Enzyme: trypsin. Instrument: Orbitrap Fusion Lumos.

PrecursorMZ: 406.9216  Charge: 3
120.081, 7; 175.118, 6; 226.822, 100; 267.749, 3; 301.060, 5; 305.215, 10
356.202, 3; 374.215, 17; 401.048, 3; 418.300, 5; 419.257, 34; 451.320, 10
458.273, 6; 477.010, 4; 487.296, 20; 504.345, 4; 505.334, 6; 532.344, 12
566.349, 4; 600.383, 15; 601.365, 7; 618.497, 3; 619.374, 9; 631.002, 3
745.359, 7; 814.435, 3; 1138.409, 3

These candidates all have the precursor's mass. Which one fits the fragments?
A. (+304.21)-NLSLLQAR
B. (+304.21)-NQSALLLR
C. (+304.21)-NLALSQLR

Choice A, (+304.21)-NLSLLQAR. Looking at matched b and y ions, we get 7 for A, 2 for B and 3 for C.

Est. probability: 0.99
Fragment assignments: 175.118 (y1) | 305.215 (whole tag) | 356.202 (y3-H2O) | 374.215 (y3) | 419.257 (b1) | 487.296 (y4) | 504.345 (a2) | 532.344 (b2) | 600.383 (y5) | 601.365 (b3-H2O) | 619.374 (b3)